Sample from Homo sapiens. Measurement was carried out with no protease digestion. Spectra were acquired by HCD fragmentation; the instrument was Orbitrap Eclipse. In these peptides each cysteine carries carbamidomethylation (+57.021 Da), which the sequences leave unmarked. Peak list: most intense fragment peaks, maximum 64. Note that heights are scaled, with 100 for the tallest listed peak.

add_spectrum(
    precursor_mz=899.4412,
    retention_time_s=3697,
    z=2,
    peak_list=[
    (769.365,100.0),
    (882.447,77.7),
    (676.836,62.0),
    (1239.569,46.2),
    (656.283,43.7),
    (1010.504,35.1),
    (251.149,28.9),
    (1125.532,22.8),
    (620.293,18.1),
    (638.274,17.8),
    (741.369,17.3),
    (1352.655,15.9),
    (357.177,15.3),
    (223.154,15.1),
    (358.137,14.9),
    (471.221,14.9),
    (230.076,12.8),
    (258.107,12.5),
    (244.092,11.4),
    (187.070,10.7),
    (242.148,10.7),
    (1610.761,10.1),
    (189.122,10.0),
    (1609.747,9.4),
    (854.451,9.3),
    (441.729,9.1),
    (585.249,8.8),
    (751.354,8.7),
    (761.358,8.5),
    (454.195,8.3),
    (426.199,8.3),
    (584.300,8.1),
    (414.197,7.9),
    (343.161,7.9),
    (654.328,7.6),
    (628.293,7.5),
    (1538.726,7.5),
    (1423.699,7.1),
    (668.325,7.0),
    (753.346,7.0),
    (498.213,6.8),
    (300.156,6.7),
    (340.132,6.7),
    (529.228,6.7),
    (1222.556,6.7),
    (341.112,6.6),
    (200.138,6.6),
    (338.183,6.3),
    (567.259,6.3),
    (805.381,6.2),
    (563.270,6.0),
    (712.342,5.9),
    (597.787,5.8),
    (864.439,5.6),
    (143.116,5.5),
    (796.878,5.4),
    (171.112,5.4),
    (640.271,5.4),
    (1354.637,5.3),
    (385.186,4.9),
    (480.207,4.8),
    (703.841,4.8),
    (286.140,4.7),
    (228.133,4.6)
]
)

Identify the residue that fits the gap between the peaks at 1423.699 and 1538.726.
Peak-to-peak difference 115.027; matches aspartate (D), residue mass 115.027.

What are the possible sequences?
HLSCSALLQDNIADAVA
Match confidence: high

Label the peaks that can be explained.
769.365 b7; 882.447 b8; 676.836 b12 2+; 1239.569 b11; 656.283 b6; 1010.504 b9; 251.149 b2; 1125.532 b10; 620.293 b11 2+; 638.274 b6-H2O; 741.369 a7; 1352.655 b12; 357.177 y4-H2O; 223.154 a2; 358.137 internal QDN; 471.221 internal LQDN; 230.076 internal DN; 258.107 internal ADA; 244.092 internal QD; 187.070 internal AD; 242.148 y3-H2O; 1610.761 b15 M+1; 189.122 y2; 1609.747 b15; 854.451 a8; 441.729 b8 2+; 585.249 b5; 751.354 b7-H2O; 761.358 b14-NH3 2+; 414.197 internal DNIA; 343.161 internal DNI; 1538.726 b14; 1423.699 b13; 668.325 b12-NH3 2+; 498.213 b4; 300.156 internal IAD; 1222.556 b11-NH3; 200.138 internal NI-CO; 338.183 b3; 805.381 b15 2+; 563.270 b10 2+; 712.342 b13 2+; 864.439 b8-H2O; 796.878 b15-NH3 2+; 171.112 y2-H2O; 480.207 b4-H2O; 703.841 b13-NH3 2+; 286.140 internal DAV; 228.133 internal NI

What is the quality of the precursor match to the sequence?
m/z calculated: 899.4436. Resulting error: -2.7 ppm.